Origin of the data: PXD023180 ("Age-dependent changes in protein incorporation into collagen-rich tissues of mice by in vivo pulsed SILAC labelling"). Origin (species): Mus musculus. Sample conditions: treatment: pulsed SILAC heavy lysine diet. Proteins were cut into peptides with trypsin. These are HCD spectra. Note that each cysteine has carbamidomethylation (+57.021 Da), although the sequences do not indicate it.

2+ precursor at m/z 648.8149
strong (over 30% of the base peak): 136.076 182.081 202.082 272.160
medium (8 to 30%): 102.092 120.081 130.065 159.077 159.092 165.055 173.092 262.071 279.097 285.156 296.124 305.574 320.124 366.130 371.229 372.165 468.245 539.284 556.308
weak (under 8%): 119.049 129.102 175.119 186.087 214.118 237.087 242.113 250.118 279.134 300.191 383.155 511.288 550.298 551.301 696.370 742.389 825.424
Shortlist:
- TGIVNAWTASNY: confident
Modified residues: none
Explained intensity: 67%
Bond coverage: 8 of 11
Observed mass: 1295.615 Da
Order taken from the database: T1-G2, N5-A6, T8-A9
Fragment annotation: y1 at 182.081 | y2 at 296.124 | y3 at 383.155 | b2 at 159.077 | b3 at 272.160 | b4 at 371.229 | b6 at 556.308 | b7 at 742.389 | y2-NH3 at 279.097 | y3-NH3 at 366.130 | b5-NH3 at 468.245 | b6-NH3 at 539.284 | b8-H2O at 825.424 | internal-TA at 173.092 | internal-NA at 186.087 | internal-SN at 202.082 | internal-VN at 214.118 | internal-VNA at 285.156 | internal-NAW at 372.165 | Imm-Y at 136.076 | Imm-W at 159.092